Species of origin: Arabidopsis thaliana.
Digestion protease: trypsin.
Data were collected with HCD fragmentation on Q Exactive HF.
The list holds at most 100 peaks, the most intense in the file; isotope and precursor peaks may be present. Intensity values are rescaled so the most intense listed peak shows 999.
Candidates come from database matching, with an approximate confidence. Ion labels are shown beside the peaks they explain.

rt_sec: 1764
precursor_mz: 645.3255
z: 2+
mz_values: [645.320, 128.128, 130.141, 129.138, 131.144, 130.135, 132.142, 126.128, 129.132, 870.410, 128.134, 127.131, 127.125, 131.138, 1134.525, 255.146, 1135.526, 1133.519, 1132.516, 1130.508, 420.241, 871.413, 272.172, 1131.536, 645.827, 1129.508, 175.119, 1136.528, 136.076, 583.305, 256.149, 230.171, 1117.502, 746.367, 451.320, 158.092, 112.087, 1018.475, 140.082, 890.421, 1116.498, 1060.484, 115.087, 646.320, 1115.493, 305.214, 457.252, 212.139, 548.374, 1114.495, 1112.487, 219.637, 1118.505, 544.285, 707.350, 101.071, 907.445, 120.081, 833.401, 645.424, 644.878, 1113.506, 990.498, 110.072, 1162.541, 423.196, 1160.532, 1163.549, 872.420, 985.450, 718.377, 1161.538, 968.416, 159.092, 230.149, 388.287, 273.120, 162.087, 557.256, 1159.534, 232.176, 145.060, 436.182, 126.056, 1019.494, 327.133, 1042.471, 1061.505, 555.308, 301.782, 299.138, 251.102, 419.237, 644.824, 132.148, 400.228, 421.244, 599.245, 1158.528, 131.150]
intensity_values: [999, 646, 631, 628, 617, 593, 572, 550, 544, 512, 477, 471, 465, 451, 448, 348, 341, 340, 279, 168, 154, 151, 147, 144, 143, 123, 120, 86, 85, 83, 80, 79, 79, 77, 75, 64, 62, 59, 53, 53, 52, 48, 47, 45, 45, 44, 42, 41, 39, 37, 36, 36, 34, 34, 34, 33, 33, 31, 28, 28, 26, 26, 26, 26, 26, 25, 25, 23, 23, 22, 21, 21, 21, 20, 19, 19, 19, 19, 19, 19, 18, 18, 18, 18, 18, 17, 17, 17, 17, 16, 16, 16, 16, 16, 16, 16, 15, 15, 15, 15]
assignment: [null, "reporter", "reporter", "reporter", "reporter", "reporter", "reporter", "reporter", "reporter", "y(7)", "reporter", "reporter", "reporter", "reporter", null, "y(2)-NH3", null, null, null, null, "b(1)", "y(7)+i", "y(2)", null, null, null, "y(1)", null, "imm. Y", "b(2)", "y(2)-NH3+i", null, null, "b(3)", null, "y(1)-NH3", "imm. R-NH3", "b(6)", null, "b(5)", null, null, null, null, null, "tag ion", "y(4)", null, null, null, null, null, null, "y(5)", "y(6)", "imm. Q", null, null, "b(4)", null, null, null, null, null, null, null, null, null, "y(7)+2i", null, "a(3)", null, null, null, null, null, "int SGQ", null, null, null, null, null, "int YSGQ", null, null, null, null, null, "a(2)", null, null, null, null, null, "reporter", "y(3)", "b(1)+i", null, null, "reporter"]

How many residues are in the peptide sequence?
Peptide length = 8 residues.

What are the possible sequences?
* (tmtpro)-DYYSGQPR: secure

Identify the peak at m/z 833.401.
m/z 833.401 = b(4); the first 4 residues (DYYS), charge 1+.

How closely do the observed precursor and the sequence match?
The calculated m/z is 645.3259, so the error is -0.6 ppm.